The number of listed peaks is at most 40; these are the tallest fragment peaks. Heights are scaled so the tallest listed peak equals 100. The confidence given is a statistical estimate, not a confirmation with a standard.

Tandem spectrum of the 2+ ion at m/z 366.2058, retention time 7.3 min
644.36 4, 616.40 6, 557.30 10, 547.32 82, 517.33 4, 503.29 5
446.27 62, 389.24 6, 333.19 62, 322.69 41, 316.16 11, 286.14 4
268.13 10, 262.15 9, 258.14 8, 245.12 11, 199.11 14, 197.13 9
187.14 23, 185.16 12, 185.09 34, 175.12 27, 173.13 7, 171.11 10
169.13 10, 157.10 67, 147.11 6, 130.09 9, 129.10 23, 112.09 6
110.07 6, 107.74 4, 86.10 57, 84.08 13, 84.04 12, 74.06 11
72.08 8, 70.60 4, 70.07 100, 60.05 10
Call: SPTIASR [99%]
Elemental formula: C30H54N10O11; Monoisotopic mass: 730.3974 Da; Mass error: -0.4 ppm; Bonds covered: 6 of 6; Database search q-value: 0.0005; Taxon: Aspergillus brasiliensis; Measured neutral mass: 730.397 Da; Residues whose order the peaks leave open: none
Marked peaks:
175.12  y1
262.15  y2
333.19  y3
446.27  y4
547.32  y5
322.69  y6^2
185.09  b2
286.14  b3
245.12  y2-NH3
316.16  y3-NH3
268.13  b3-H2O
60.05  a1
157.10  a2
258.14  a3
171.11  PT-CO internal
199.11  PT internal
70.07  immonium P
74.06  immonium T
86.10  immonium L/I
112.09  immonium R-NH3

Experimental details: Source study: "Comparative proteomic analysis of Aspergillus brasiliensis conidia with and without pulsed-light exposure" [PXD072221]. Sample from Aspergillus brasiliensis CBS 101740. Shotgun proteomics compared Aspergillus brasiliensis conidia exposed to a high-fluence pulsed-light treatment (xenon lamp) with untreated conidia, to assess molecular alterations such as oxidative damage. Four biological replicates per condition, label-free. Experimental condition: strain: CBS 101740; material: conidia; treatment: untreated control; dose: 0 J/cm2. enzyme=trypsin. The data come from Q Exactive HF.